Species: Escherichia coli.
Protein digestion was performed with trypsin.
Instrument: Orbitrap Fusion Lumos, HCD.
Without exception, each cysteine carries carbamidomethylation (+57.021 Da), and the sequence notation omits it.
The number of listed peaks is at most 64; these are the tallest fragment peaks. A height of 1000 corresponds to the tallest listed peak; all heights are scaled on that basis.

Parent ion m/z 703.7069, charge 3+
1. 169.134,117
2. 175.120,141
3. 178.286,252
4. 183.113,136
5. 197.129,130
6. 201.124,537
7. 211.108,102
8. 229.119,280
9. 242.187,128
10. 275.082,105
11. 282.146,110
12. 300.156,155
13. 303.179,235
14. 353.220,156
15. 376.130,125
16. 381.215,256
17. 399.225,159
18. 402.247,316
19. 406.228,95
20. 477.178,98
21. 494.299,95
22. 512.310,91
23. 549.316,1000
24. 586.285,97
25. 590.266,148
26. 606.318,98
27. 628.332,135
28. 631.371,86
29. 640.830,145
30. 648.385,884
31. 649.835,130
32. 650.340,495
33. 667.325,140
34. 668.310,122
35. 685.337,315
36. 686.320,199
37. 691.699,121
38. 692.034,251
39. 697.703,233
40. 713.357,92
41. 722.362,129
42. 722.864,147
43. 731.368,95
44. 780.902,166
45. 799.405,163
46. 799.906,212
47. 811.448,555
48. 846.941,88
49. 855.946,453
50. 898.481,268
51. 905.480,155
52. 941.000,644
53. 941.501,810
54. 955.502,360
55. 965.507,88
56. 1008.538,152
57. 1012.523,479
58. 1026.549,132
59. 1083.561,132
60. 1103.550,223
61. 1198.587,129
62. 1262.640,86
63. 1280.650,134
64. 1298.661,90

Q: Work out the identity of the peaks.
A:
y1: 175.120
a2: 201.124
b2-H2O: 211.108
b2: 229.119
int. IK: 242.187
b3-H2O: 282.146
b3: 300.156
y2: 303.179
b4-H2O: 381.215
b4: 399.225
y3: 402.247
y6^2+: 406.228
b5-H2O: 494.299
b5: 512.310
y4: 549.316
b13^2+: 606.318
b14-H2O^2+: 640.830
y5: 648.385
b14^2+: 649.835
p-H2O^3+: 697.703
b15-H2O^2+: 722.362
b15-H2O^2+ 13C: 722.864
b15^2+: 731.368
b16^2+: 780.902
y15^2+: 799.405
y15^2+ 13C: 799.906
y6: 811.448
y16-H2O^2+: 846.941
y16^2+: 855.946
y7: 898.481
y17^2+: 905.480
y18^2+: 941.000
y18^2+ 13C: 941.501
y8: 955.502
b10-H2O: 1008.538
y9: 1012.523
b10: 1026.549
y10: 1083.561
y11: 1198.587
b14-H2O: 1280.650
b14: 1298.661

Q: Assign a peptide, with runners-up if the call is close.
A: EVAVIKDGVDAGGSYVFVQR
Posterior probability: 99%

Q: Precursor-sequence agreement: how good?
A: The error is +4.1 ppm relative to the theoretical m/z of 703.7040.